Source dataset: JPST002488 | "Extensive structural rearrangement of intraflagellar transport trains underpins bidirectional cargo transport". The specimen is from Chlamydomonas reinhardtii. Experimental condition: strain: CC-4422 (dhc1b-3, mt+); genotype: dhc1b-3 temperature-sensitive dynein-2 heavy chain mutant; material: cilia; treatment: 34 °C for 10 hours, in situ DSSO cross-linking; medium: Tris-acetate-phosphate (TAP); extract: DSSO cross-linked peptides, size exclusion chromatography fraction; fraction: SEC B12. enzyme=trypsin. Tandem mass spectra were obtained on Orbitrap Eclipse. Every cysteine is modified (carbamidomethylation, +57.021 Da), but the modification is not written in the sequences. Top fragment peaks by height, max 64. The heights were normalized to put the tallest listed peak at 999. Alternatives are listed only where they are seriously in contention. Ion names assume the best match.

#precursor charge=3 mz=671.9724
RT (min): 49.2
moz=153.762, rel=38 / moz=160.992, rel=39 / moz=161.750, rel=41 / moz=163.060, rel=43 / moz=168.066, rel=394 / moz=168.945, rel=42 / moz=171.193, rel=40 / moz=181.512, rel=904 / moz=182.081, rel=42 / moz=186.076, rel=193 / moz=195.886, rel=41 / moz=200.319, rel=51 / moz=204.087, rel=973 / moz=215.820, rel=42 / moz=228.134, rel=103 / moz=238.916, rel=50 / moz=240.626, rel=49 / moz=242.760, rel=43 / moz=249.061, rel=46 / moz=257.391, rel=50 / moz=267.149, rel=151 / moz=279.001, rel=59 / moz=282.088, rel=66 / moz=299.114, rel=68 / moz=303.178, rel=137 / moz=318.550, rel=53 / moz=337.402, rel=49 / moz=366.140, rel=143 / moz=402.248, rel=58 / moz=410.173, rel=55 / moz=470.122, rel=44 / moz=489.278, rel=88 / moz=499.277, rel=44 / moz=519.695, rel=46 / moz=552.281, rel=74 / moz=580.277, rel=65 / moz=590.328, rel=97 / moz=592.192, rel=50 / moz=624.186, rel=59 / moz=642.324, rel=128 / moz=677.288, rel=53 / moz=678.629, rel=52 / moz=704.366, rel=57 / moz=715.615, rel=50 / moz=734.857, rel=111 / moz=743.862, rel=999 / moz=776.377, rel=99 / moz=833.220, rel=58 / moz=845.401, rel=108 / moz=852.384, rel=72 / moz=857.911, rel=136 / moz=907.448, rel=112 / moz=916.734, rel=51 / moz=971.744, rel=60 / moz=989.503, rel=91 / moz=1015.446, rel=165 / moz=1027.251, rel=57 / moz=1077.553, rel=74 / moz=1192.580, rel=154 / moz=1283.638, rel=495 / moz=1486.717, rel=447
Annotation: 168.066 (HexNAc-2H2O) | 186.076 (HexNAc-H2O) | 204.087 (HexNAc) | 228.134 (LN internal) | 267.149 (a2) | 303.178 (y3) | 366.140 (HexHexNAc) | 402.248 (y4) | 410.173 (b3) | 489.278 (y5) | 552.281 (a5) | 580.277 (b5) | 590.328 (y6) | 642.324 (Y0^2) | 677.288 (b6-NH3) | 704.366 (y7) | 743.862 (Y1^2) | 845.401 (Y2^2) | 989.503 (y10) | 1283.638 (Y0) | 1486.717 (Y1)
Putative peptide: FFDGLN(+730.26)TSVAGR
Chance of being right: 0.90
Next best: none close
Mods: an N-glycan of composition HexNAc2Hex2 on N6 | Molecular formula: C85H132N18O38 | Theoretical neutral mass: 2012.8950 Da | Matched intensity: 59% | Bond coverage: 7 of 11